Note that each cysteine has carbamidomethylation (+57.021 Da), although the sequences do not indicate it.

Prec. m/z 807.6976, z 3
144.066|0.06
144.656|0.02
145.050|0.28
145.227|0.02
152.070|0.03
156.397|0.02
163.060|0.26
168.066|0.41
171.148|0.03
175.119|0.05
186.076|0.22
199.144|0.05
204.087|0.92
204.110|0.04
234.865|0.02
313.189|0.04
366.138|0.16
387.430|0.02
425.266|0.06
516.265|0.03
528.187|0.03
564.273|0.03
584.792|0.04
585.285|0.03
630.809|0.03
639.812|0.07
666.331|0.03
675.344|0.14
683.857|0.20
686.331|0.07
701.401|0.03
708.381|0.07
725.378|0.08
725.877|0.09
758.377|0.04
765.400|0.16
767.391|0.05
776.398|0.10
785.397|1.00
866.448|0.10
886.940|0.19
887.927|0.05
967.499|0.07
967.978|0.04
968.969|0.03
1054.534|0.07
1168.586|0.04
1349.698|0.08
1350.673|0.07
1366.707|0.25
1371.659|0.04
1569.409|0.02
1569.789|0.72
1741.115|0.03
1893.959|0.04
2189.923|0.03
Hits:
#1 VVN(HexNAc2Hex4)STTGPGEHLR (0.90)
Modified residues: an N-glycan of composition HexNAc2Hex4 on N3
Formula: C97H161N21O50
Monoisotopic mass: 2420.0701 Da
Precursor error: +0.4 ppm
Bonds covered: 8 of 12
Species: Mus musculus
Order not shown by the fragments: P8-E10, H11-L12
Assignments: 144.066: HexNAc fragment; 168.066: HexNAc-2H2O; 171.148: a2; 175.119: y1; 186.076: HexNAc-H2O; 199.144: b2; 204.087: HexNAc; 313.189: b3; 366.138: HexHexNAc; 425.266: y3; 528.187: Hex2HexNAc; 584.792: y11(2+); 585.285: b6-NH3; 683.857: Y0(2+); 708.381: y6; 765.400: y7; 785.397: Y1(2+); 866.448: y8; 886.940: Y2(2+); 967.499: y9; 967.978: Y3(2+); 1054.534: y10; 1168.586: y11; 1366.707: Y0; 1569.789: Y1

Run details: Source species: Mus musculus. Sample details: genotype: wild type; material: platelet releasate; treatment: thrombin 0.5 U/ml; time: 5 min; sex: male. The digest was prepared with trypsin. Instrument and fragmentation method: Q Exactive HF, HCD.